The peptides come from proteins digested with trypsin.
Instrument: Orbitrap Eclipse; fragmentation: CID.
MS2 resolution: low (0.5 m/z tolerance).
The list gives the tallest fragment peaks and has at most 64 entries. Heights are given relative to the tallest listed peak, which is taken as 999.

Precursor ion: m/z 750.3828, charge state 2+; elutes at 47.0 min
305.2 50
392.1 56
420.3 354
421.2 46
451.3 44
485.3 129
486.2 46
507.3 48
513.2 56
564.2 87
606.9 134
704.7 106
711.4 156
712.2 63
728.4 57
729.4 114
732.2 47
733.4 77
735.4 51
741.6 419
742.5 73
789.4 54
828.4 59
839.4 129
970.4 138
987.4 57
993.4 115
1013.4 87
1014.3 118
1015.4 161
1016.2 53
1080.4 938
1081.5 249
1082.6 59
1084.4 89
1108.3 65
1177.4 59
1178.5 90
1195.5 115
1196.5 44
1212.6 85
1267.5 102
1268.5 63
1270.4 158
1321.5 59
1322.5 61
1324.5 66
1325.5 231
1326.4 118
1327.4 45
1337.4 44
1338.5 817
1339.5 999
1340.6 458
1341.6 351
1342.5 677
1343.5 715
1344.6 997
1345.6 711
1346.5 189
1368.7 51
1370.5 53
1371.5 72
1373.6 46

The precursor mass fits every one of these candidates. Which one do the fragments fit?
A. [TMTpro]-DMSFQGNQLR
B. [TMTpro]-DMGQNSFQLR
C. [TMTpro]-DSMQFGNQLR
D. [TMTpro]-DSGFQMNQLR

It's D: [TMTpro]-DSGFQMNQLR. Series b and y, matched ions: 6 for A, 5 for B, 8 for C and 12 for D.

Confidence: 99%
Peak assignments: 392.1 a1, 420.3 b1, 421.2 b1 M+1, 507.3 b2, 513.2 y4-NH3, 564.2 b3, 711.4 b4, 712.2 b4 M+1, 741.6 prec-H2O²⁺, 789.4 y6, 839.4 b5, 970.4 b6, 993.4 y8, 1080.4 y9, 1081.5 y9 M+1, 1084.4 b7, 1195.5 b8-NH3, 1196.5 b8-NH3 M+1, 1212.6 b8, 1325.5 b9, 1326.4 b9 M+1